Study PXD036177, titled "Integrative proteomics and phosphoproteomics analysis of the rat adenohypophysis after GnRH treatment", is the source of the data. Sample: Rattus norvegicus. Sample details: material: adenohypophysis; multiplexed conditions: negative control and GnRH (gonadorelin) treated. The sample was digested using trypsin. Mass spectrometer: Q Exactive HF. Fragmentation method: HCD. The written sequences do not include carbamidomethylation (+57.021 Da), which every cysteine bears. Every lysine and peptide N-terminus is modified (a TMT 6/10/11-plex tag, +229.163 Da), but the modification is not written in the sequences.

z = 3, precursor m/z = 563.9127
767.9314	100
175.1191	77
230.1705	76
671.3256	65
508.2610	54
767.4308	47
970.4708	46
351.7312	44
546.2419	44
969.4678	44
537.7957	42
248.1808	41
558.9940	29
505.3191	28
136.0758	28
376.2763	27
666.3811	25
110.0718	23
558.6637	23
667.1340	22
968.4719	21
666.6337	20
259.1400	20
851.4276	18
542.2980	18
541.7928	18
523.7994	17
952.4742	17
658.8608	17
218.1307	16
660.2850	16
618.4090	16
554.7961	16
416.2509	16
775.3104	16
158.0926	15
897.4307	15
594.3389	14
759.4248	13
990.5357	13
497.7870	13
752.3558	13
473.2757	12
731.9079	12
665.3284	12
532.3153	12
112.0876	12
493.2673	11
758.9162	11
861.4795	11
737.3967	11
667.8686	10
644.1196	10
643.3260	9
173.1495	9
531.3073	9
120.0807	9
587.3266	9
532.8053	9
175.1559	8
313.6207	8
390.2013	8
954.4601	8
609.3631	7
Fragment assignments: [(175.1191, "y1"), (230.1705, "tag ion"), (671.3256, "b3"), (508.2610, "b2"), (546.2419, "y4"), (136.0758, "immonium Y"), (660.2850, "y5"), (775.3104, "y6"), (158.0926, "y1-NH3"), (112.0876, "immonium R-NH3"), (643.3260, "a3")]
Candidate: YDYPM(+15.99)DNPNCR
Reliability: confident
Modifications: oxidation on M5 | Explained intensity: 28% | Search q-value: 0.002 | Species: Rattus norvegicus | Residues the ladder does not order: Y1-D2, P4-M5, P8-C10